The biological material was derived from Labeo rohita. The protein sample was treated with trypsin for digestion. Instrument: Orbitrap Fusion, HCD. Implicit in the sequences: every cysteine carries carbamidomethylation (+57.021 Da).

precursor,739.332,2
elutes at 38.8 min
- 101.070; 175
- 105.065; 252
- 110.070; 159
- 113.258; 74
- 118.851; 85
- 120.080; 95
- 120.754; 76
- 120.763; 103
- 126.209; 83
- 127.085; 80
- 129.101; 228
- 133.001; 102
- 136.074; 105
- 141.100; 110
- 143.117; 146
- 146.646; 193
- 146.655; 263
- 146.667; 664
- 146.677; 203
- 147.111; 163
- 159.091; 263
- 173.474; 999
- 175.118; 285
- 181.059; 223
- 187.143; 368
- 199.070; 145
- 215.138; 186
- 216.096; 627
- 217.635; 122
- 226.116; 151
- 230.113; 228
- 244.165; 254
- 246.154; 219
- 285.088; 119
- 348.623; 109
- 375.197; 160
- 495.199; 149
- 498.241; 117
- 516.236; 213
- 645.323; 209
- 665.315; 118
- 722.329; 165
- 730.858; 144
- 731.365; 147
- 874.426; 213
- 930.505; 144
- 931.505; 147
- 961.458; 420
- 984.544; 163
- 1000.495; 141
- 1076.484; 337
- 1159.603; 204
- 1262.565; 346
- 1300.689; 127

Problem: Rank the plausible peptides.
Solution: SQWDSTQNGVEAR
Chance of being right: 0.90

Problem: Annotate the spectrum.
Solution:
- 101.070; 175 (imm(Q))
- 105.065; 252 (none)
- 110.070; 159 (none)
- 113.258; 74 (none)
- 118.851; 85 (none)
- 120.080; 95 (none)
- 120.754; 76 (none)
- 120.763; 103 (none)
- 126.209; 83 (none)
- 127.085; 80 (none)
- 129.101; 228 (none)
- 133.001; 102 (none)
- 136.074; 105 (none)
- 141.100; 110 (none)
- 143.117; 146 (none)
- 146.646; 193 (none)
- 146.655; 263 (none)
- 146.667; 664 (none)
- 146.677; 203 (none)
- 147.111; 163 (none)
- 159.091; 263 (imm(W))
- 173.474; 999 (none)
- 175.118; 285 (y1)
- 181.059; 223 (none)
- 187.143; 368 (none)
- 199.070; 145 (b2-NH3)
- 215.138; 186 (none)
- 216.096; 627 (b2)
- 217.635; 122 (none)
- 226.116; 151 (none)
- 230.113; 228 (none)
- 244.165; 254 (none)
- 246.154; 219 (y2)
- 285.088; 119 (none)
- 348.623; 109 (none)
- 375.197; 160 (y3)
- 495.199; 149 (none)
- 498.241; 117 (none)
- 516.236; 213 (none)
- 645.323; 209 (y6)
- 665.315; 118 (none)
- 722.329; 165 (none)
- 730.858; 144 (none)
- 731.365; 147 (none)
- 874.426; 213 (y8)
- 930.505; 144 (none)
- 931.505; 147 (none)
- 961.458; 420 (y9)
- 984.544; 163 (none)
- 1000.495; 141 (none)
- 1076.484; 337 (y10)
- 1159.603; 204 (none)
- 1262.565; 346 (y11)
- 1300.689; 127 (none)